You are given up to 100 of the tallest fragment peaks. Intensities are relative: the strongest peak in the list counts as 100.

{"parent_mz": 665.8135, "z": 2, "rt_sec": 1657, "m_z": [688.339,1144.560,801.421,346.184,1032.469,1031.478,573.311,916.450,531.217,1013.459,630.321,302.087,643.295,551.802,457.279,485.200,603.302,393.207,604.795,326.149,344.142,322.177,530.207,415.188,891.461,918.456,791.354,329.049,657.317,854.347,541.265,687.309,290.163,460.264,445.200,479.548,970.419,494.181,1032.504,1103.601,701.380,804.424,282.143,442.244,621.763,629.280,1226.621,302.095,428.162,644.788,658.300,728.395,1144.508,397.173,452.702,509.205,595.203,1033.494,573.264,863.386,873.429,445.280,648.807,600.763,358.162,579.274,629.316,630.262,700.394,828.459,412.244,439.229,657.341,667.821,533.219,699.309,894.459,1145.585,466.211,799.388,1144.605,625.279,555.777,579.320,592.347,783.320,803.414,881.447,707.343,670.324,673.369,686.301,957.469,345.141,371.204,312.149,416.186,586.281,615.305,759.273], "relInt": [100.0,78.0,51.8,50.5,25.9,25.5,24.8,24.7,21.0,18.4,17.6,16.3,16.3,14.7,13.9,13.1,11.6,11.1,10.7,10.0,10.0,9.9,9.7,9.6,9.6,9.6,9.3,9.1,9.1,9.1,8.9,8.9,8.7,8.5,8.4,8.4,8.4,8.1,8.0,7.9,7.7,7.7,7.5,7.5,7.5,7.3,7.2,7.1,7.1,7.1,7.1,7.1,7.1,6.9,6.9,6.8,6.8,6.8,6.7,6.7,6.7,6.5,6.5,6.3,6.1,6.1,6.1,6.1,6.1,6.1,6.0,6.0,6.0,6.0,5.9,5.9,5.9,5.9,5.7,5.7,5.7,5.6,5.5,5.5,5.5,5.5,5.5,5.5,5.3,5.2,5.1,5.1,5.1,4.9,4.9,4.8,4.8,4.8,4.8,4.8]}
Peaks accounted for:
346.184: y3 +GNR
573.311: y5 +NL
688.339: y6 +D
801.421: y7 +I
916.450: y8 +D
1031.478: y9 +D
1144.560: y10 +I
415.188: b4
530.207: b5 +D
643.295: b6 +I
442.244: y4-NH3
670.324: y6-H2O
1013.459: y9-H2O
282.143: b3-H2O
397.173: b4-H2O
625.279: b6-H2O
854.347: b8-H2O
358.162: int(EID)
Plausible peptides: {"GEIDDIDNLGNR": "99%"}
Mods: none | Molecular formula: C53H87N17O23 | Monoisotopic mass: 1329.6161 Da | Mass error: -2.7 ppm | Matched intensity: 41% | Bond coverage: 7 of 11 | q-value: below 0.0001 | From protein: DNA-directed RNA polymerase subunit beta (rpoB, Q57CP8) | Precursor neutral mass: 1329.612 Da
Probable second peptide in the scan: NNPLYVGDPGVGK, 2+, precursor 665.34. Ions: b3 326.149, b4 439.229, y5 457.279, y8 728.395, y9 891.461

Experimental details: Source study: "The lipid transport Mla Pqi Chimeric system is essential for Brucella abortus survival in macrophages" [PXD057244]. Organism of origin: Brucella abortus. Recorded for this sample: material: cell lysate; extract: Strep-tag affinity pull-down of MpcA (MagStrep XT beads). Digestion enzyme: trypsin. What were the spectra measured on? timsTOF Pro.